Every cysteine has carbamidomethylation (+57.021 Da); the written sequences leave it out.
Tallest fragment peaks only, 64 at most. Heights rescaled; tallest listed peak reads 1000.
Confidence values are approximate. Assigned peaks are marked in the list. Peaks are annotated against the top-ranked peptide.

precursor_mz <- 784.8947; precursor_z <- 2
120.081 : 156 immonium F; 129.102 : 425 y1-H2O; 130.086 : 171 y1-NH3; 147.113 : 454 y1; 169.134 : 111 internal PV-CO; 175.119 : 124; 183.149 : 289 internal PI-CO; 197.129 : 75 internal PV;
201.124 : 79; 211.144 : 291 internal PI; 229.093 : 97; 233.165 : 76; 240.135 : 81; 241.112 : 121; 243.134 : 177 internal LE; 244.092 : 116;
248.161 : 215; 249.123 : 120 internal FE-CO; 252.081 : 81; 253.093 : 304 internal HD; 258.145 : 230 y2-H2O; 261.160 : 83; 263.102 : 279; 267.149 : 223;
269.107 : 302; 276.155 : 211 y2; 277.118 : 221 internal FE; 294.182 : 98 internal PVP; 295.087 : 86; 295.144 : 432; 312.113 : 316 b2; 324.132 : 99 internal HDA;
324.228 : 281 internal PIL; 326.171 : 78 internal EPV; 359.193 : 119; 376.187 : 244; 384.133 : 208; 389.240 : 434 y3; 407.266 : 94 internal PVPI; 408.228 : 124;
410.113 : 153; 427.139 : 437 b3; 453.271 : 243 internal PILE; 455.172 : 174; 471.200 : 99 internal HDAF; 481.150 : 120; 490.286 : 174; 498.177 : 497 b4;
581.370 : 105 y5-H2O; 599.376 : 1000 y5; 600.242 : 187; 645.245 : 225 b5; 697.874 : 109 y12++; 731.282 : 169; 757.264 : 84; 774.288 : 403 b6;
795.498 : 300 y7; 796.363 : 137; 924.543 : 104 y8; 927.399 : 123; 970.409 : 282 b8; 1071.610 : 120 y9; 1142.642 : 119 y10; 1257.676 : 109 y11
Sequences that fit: {"[+43.0058]-MHDAFEPVPILEK": 0.99}
Modified residues: carbamylation on the N-terminus
Monoisotopic mass: 1567.7705 Da
Precursor mass error: +2.8 ppm
Explained intensity: 67%
From protein: Vam6/Vps39-like protein (VPS39, Q96JC1)
Location: 1-13
Precursor neutral mass: 1567.775 Da

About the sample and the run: The analysed material came from Homo sapiens. Sample conditions: clinical group: histologically normal; time: adult; material: CD4+ T cells; extract: basic reversed-phase peptide fractionation; method: basic reversed-phase fractionation, LTQ Orbitrap Elite; fraction: 06. Protease used: trypsin. MS/MS fragmentation: HCD.